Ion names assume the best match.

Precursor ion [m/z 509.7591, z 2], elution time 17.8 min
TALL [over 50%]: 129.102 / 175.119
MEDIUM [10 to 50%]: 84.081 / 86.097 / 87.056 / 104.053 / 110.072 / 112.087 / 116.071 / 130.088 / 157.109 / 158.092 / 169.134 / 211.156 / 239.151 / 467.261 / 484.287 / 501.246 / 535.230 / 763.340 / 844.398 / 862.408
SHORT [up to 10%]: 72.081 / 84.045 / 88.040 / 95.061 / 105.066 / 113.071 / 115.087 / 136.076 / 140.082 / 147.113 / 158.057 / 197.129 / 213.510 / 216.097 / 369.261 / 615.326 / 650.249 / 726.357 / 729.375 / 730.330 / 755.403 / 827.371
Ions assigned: 175.119 (y(1) +R); 535.230 (y(4) +MND); 650.249 (y(5) +D); 763.340 (y(6) +L); 862.408 (y(7) +V); 369.261 (b(3) +RVL); 484.287 (b(4) +D); 615.326 (b(5) +M); 729.375 (b(6) +N); 844.398 (b(7) +D); 157.109 (y(1)-H2O); 158.092 (y(1)-NH3); 239.151 (b(2)-NH3); 467.261 (b(4)-NH3); 827.371 (b(7)-NH3); 501.246 (p-NH3²⁺); 72.081 (V immonium); 86.097 (L/I immonium); 87.056 (N immonium); 88.040 (D immonium); 104.053 (M immonium); 112.087 (R-NH3 immonium)
Best candidate: RVLDMNDR [firm]
Modifications: none
Elemental formula: C40H71N15O14S
Error: +1.1 ppm
Share of listed intensity explained: 59%
Bonds covered: 7 of 7
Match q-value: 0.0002
Source protein: Formate--tetrahydrofolate ligase (fhs, A0A1I7MWQ8)
Position in protein: 169-176
Observed mass: 1017.504 Da
Stretches of unproven order: none

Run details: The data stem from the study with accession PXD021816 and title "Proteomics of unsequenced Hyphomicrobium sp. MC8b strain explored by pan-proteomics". Sample origin: Hyphomicrobium sp. MC8b. Digestion of the proteins employed trypsin. These spectra were measured on Q Exactive HF.